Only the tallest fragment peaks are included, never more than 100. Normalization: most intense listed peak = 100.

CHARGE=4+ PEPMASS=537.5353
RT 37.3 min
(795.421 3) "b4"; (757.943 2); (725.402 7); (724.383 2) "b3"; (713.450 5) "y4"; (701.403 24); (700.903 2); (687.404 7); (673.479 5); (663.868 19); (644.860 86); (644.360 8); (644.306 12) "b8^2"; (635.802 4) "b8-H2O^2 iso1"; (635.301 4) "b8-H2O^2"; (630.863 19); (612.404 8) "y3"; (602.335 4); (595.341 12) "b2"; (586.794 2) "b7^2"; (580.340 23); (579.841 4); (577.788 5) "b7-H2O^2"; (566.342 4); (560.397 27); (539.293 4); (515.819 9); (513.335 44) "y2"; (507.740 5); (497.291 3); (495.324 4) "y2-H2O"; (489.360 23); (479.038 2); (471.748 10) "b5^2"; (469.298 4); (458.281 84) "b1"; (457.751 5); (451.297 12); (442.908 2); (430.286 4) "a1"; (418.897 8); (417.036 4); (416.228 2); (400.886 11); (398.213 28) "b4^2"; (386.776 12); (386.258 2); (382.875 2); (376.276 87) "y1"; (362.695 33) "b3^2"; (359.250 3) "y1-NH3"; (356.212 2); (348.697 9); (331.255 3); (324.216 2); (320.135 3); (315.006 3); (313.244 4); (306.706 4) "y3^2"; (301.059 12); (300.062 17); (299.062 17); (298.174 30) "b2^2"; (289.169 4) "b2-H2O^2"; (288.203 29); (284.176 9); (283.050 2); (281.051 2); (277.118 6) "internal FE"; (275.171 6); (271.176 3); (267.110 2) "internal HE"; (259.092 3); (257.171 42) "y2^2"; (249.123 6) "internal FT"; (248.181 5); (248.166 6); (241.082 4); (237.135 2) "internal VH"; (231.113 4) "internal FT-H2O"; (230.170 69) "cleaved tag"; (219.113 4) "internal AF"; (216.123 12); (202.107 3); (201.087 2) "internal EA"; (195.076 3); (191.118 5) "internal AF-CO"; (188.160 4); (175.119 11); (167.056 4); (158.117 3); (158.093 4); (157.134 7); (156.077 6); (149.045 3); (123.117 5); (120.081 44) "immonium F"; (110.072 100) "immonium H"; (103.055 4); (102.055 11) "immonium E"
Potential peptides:
1. [+229.1629]-K[+100.0160]HEAFETDFTVHK[+229.1629] 90%
Theoretical neutral mass: 2146.1101 Da
Mass error: +0.9 ppm
Share of listed intensity explained: 55%
Cleavages seen: 11 of 12
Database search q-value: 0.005
Protein match: Spectrin alpha chain, non-erythrocytic 1 (Sptan1, P16546)
Residues: 1911-1923
Neutral mass: 2146.112 Da

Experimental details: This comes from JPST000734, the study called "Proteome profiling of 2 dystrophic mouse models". Organism: Mus musculus. Recorded for this sample: strain: C57BL/6 background; material: tibialis anterior muscle; health: mixed: healthy and Duchenne muscular dystrophy models; multiplexed genotypes: wild type, mdx, mdx52 (3 mice each); fraction: IEF fraction 72. Protein digestion was performed with trypsin. Precursors were fragmented using HCD; instrument: Q Exactive.